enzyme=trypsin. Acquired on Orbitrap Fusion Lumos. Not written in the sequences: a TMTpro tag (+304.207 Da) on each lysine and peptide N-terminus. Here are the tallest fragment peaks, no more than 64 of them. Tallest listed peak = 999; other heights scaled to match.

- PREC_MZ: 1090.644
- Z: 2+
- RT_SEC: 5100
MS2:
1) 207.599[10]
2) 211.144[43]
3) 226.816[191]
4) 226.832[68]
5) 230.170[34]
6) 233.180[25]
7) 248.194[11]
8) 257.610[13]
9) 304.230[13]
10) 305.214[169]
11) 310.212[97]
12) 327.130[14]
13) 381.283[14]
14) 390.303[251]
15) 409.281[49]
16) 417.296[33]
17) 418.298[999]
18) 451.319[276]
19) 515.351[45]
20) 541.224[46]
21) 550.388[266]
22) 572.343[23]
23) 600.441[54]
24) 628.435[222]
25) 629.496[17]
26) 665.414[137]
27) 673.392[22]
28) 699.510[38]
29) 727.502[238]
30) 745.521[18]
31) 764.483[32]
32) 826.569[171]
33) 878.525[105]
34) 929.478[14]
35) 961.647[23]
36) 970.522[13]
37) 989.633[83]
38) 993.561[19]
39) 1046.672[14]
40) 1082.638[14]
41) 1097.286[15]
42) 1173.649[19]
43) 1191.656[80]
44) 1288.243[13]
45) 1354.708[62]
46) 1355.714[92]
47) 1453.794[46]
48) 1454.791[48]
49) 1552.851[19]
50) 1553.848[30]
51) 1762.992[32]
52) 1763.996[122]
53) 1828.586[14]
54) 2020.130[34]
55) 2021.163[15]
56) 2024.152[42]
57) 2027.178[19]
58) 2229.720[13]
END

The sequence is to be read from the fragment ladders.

The neutral mass is 2179.273 Da for the 2+ precursor at m/z 1090.644.

In the y series, reading runs from the C-terminus and begins at water plus a proton (19.018):
y1 451.319: +432.301 = K(+304.21)
y2 550.388: +99.069 = V
y3 665.414: +115.026 = D
y4 764.483: +99.069 = V
y5 878.525: +114.042 = N
y6 993.561: +115.036 = D
y8 1191.656: +198.095 = a gap that may be P + T (this step gives no order)
y9 1354.708: +163.052 = Y
y10 1453.794: +99.086 = V
y11 1552.851: +99.057 = V
y13 1762.992: +210.141 = a gap that may be L/I + P (this step gives no order)
Remainder from the last y ion to MH+: 417.29 = L/I with the terminal +304.21

The b ions, taken from the N-terminus, build up from a proton (1.007):
b1 418.298: +417.291 = L/I with the terminal +304.21
b2 515.351: +97.053 = P
b3 628.435: +113.084 = L/I
b4 727.502: +99.067 = V
b5 826.569: +99.067 = V
b6 989.633: +163.064 = Y

These steps get as far as LPLVVY<198.095>DNVDVK, leaving the gaps open. I and L are not distinguished.

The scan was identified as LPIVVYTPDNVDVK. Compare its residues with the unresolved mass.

198.095 = TP (calculated 198.100)
Peptide mass: 2179.275 Da (calculated).

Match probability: 0.99
Ion assignments: internal-PI = 211.14 | intact tag = 305.21 | internal-PIV = 310.21 | internal-PDN = 327.13 | a1 = 390.30 | internal-PIVV = 409.28 | b1 = 418.30 | y1 = 451.32 | b2 = 515.35 | internal-PDNVD = 541.22 | y2 = 550.39 | internal-PIVVY = 572.34 | a3 = 600.44 | b3 = 628.44 | y3 = 665.41 | internal-PIVVYT = 673.39 | a4 = 699.51 | b4 = 727.50 | y4 = 764.48 | b5 = 826.57 | y5 = 878.53 | b6 = 989.63 | y6 = 993.56 | y8-H2O = 1173.65 | y8 = 1191.66 | y9 = 1354.71 | y9 iso1 = 1355.71 | y10 = 1453.79 | y10 iso1 = 1454.79 | y11 = 1552.85 | y11 iso1 = 1553.85 | y13 = 1762.99